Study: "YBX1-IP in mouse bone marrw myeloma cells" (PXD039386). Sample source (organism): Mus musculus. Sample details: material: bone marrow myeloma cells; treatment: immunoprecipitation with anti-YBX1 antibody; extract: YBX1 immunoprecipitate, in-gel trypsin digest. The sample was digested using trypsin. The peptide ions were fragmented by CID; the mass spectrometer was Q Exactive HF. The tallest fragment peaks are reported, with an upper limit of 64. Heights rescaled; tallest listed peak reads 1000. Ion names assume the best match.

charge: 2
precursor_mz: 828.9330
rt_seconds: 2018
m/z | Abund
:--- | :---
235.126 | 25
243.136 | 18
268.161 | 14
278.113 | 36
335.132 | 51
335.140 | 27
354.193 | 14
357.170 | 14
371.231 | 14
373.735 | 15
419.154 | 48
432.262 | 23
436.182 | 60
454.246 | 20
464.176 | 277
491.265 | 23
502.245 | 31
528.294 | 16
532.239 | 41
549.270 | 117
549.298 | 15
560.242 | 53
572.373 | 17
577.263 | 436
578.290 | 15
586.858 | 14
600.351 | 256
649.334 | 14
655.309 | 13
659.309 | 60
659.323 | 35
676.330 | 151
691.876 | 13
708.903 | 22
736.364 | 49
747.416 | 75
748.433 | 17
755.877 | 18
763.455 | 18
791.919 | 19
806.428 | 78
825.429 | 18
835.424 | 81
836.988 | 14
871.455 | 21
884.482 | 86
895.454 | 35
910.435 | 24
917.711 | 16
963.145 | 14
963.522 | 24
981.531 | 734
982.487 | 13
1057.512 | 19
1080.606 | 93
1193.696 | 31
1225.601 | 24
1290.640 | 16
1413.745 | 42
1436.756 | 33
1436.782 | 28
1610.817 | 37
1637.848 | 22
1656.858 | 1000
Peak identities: y3 432.262; y5 600.351; y6 747.416; y7 884.482; y8 981.531; y8²⁺ 491.265; y9 1080.606; y10 1193.696; y13 1436.756; b2 278.113; b3 335.132; b4 464.176; b5 577.263; b6 676.330; b8 910.435; b9 1057.512; b11 1225.601; b13²⁺ 755.877; a4 436.182; a5 549.270; prec 1656.858; int(EL) 243.136; int(PAWV) 454.246; int(FPAW) 502.245
Match: (+57.02)-YGGELVPHFPAWVK
Reliability: 80%
Observed mass: 1655.851 Da